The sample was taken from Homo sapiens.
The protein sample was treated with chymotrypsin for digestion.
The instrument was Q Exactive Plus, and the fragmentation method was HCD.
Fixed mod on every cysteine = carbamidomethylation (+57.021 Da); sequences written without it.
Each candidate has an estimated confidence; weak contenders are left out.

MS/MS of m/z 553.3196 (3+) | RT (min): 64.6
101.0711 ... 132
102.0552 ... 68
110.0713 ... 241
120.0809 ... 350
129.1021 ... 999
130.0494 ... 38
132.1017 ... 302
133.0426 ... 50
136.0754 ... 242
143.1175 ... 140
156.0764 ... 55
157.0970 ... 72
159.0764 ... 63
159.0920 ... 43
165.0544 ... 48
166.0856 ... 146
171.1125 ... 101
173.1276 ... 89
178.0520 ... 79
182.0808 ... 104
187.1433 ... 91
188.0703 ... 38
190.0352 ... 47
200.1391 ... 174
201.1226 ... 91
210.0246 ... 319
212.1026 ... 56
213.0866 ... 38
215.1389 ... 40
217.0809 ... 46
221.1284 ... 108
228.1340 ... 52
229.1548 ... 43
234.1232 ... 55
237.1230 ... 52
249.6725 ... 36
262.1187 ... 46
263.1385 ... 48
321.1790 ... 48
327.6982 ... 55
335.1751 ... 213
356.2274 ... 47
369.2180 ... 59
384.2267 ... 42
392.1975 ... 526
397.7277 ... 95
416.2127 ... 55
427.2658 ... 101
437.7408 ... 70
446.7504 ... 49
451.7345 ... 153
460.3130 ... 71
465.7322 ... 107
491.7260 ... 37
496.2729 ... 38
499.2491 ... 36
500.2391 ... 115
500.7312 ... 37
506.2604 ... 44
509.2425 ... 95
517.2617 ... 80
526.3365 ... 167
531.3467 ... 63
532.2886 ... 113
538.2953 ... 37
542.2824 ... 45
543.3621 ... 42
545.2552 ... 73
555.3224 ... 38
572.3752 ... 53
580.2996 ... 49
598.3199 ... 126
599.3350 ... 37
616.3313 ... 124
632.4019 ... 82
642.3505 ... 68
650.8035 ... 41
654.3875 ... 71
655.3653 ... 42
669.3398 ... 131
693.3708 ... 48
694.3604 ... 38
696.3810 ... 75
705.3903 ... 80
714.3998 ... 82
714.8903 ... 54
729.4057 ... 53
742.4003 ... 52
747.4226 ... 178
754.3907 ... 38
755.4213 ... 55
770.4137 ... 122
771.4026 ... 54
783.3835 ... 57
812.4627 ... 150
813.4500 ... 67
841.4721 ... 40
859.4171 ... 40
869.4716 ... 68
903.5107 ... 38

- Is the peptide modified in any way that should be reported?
  No, nothing to report.

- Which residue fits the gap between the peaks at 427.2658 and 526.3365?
  Here the gap is 99.0707, a match for valine (V) with its residue mass of 99.0684.

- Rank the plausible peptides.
  VAKGAVQTGVDTAKTVL (0.99)

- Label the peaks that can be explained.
  101.0711	immonium Q
132.1017	y1
143.1175	a2
171.1125	b2
228.1340	internal GAV
327.6982	b7^2
356.2274	b4
369.2180	b8-18^2
397.7277	b9-18^2
416.2127	internal DTAK
427.2658	b5
460.3130	y4
526.3365	b6
531.3467	y5
632.4019	y6
654.3875	b7
655.3653	b14-17^2
705.3903	b15-18^2
714.3998	b15^2
729.4057	y7-18
747.4226	y7
755.4213	b16-17^2
812.4627	b9
903.5107	y9

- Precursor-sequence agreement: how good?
  From the calculated m/z, 553.3210, an error of -2.4 ppm follows.

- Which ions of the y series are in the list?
  y1, y4, y5, y6, y7 and y9.

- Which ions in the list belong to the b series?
  b2, b4, b5, b6, b7, b9 and b15.

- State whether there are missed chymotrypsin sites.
  Zero missed sites.